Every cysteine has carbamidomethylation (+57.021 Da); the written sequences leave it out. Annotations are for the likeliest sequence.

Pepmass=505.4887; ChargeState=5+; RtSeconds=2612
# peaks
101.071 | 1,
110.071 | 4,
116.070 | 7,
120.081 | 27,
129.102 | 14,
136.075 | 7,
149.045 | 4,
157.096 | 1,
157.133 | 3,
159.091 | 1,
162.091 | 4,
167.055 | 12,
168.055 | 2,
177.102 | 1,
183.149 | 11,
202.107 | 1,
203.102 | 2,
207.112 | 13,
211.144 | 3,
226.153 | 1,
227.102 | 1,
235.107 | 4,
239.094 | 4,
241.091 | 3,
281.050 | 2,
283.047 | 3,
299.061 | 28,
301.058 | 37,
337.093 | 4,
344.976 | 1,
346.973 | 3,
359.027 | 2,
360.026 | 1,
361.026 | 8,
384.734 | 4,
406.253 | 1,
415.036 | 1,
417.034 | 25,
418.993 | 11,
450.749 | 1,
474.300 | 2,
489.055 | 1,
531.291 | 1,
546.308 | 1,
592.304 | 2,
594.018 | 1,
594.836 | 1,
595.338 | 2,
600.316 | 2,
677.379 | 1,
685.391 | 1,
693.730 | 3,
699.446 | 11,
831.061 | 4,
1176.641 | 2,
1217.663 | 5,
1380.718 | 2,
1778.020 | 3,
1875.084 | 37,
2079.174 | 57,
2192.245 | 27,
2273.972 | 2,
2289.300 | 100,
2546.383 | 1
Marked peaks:
m/z 474.300: y4+
m/z 699.446: y6+ +PK
m/z 1778.020: y14+
m/z 1875.084: y15+ +P
m/z 2079.174: y17+ +GF
m/z 693.730: y17+++
m/z 2192.245: y18+ +I
m/z 2289.300: y19+ +P
m/z 235.107: b2+ +FS
m/z 207.112: a2+
m/z 183.149: int PI-CO
m/z 211.144: int PI
m/z 226.153: int PK
m/z 110.071: imm(H)
m/z 120.081: imm(F)
m/z 136.075: imm(Y)
Peptide: FSPIGFPHKRPHFLYPKSRLV
Match probability: 90%
Modifications: none
Precursor mass error: +0.3 ppm
Matched intensity: 58%
Backbone bonds with an ion: 7 of 20
Protein: Clusterin (Clu, Q06890)
Protein positions: 205-225
Measured neutral mass: 2522.407 Da
Stretches of unproven order: F1-S2, G5-F6, H8-Y15, P16-K17, S18-V21

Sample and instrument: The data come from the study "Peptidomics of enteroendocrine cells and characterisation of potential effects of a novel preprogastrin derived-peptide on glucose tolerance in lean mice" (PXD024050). Sample from Mus musculus. There was no protease digestion in this experiment. Data acquired on Q Exactive.